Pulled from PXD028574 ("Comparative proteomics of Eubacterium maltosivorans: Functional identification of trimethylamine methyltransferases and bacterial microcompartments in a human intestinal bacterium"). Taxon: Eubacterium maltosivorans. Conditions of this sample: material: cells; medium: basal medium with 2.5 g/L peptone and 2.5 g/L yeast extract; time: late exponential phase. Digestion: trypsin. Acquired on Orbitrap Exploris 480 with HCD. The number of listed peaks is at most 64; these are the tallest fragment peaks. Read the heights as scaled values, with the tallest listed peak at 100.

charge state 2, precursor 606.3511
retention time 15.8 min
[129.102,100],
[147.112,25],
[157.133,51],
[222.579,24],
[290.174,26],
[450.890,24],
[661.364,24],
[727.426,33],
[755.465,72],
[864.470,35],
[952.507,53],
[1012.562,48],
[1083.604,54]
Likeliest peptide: KAAADPDVLAIK
P(correct): 90%
Chemical formula: C54H94N14O17 | Error: -3.7 ppm | Cleavages seen: 5 of 11 | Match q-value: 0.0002 | Observed mass: 1210.688 Da
Ions assigned:
ion	m/z
y1-H2O	129.102
y7	755.465
y11	1083.604
b10	952.507
y10	1012.562
y1	147.112